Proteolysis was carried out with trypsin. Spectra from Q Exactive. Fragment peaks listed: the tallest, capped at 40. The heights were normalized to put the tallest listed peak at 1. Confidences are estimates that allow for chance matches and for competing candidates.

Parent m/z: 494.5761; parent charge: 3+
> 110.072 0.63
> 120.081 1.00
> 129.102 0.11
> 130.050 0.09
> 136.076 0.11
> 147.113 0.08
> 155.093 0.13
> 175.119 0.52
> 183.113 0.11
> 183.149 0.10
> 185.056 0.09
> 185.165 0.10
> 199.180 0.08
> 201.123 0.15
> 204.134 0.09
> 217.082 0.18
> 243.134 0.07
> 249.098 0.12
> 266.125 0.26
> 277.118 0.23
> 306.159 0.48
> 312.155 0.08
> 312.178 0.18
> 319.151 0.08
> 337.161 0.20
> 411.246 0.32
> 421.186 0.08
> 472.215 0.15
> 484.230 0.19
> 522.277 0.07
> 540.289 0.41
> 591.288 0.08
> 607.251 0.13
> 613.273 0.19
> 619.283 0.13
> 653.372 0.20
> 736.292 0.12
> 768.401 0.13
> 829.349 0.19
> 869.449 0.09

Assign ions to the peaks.
110.07: immonium H, 120.08: immonium F, 175.12: y1, 217.08: internal TD, 243.13: internal LE, 249.10: b2-NH3, 266.13: b2, 277.12: internal FE, 312.18: y2, 319.15: b3-H2O, 337.16: b3, 411.25: y3, 484.23: b4, 522.28: y4-H2O, 540.29: y4, 613.27: b5, 653.37: y5, 768.40: y6, 829.35: b7, 869.45: y7

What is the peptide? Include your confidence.
  HQAFETDLEVHR (0.99)

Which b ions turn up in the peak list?
b2, b3, b4, b5 and b7.

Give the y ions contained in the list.
y1, y2, y3, y4, y5, y6 and y7.

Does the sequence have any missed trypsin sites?
It has none.

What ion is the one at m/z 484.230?
m/z 484.230, ion b4, the first 4 residues (HQAF), charge 1+.